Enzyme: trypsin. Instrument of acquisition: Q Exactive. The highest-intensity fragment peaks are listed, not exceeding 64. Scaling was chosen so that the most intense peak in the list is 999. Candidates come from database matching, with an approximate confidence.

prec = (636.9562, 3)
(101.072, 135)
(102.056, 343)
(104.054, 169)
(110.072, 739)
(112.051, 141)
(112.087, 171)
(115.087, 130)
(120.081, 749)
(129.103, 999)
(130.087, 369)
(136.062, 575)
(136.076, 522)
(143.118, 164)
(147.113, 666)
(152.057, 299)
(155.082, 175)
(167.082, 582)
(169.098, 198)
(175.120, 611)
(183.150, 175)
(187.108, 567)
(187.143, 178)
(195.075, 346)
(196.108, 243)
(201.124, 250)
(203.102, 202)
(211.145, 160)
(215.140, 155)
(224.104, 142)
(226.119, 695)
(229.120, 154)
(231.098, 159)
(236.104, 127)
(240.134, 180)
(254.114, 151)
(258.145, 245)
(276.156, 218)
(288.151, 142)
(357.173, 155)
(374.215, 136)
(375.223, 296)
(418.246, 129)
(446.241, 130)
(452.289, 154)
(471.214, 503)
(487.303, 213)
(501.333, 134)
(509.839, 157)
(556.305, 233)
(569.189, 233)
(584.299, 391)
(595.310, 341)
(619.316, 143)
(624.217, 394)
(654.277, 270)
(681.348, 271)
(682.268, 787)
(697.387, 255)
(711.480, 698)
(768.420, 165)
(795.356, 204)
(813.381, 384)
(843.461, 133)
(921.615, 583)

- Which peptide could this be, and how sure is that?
  RMS[Phospho]NLLATESMGYVEK
Confidence: 0.99
Not ruled out: none

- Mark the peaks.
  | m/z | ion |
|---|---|
| 102.056 | immonium E |
| 104.054 | immonium M |
| 112.087 | immonium R-17 |
| 129.103 | y1-18 |
| 130.087 | y1-17 |
| 136.076 | immonium Y |
| 147.113 | y1 |
| 258.145 | y2-18 |
| 276.156 | y2 |
| 288.151 | b2 |
| 357.173 | b3-98 |
| 375.223 | y3 |
| 471.214 | b4-98 |
| 569.189 | b4 |
| 584.299 | b5-98 |
| 595.310 | y5 |
| 654.277 | a5 |
| 682.268 | b5 |
| 697.387 | b6-98 |
| 768.420 | b7-98 |
| 795.356 | b6 |
| 813.381 | y7 |

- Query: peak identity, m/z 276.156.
  That's y2 at m/z 276.156, in other words the last 2 residues (EK), charge 1+.

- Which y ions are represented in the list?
  y1, y2, y3, y5 and y7.